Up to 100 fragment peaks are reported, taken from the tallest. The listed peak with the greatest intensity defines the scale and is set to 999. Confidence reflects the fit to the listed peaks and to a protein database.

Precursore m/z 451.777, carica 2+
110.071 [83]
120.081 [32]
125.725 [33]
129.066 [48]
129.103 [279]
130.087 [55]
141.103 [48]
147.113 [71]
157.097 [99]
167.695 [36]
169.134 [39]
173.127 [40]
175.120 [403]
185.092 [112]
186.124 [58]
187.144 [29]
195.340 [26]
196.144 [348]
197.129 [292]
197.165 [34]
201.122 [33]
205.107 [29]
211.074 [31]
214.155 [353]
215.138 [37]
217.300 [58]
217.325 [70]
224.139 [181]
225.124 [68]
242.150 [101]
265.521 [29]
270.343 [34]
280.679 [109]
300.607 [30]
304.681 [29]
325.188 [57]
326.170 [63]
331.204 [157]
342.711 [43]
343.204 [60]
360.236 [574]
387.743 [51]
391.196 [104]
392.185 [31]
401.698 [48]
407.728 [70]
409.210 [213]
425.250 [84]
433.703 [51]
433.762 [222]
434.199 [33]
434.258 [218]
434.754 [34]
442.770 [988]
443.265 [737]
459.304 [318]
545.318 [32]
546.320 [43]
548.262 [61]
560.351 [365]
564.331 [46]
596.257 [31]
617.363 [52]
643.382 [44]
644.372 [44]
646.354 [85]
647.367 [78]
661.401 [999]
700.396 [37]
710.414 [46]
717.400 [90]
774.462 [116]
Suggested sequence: QLTTVGKR - confident
Mods: none
Chemical formula: C38H71N13O12
Theoretical neutral mass: 901.5345 Da
Cleavages seen: 6 of 7
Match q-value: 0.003
Assigned peaks:
m/z 129.103: internal VG-CO
m/z 157.097: internal VG
m/z 173.127: internal TV-CO
m/z 175.120: y1
m/z 186.124: internal GK
m/z 187.144: internal LT-CO
m/z 197.129: internal LT-H2O
m/z 201.122: internal TV
m/z 214.155: a2
m/z 215.138: internal LT
m/z 224.139: b2-H2O
m/z 225.124: b2-NH3
m/z 242.150: b2
m/z 280.679: y5++
m/z 325.188: b3-H2O
m/z 326.170: b3-NH3
m/z 331.204: y6++
m/z 360.236: y3
m/z 387.743: y7++
m/z 442.770: p-H2O++
m/z 443.265: p-NH3++
m/z 459.304: y4
m/z 560.351: y5
m/z 643.382: y6-H2O
m/z 644.372: y6-NH3
m/z 661.401: y6
m/z 710.414: b7-H2O

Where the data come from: The biological material was derived from Homo sapiens. Digestion protease: trypsin. The spectra come from Q Exactive, and fragmentation was by HCD.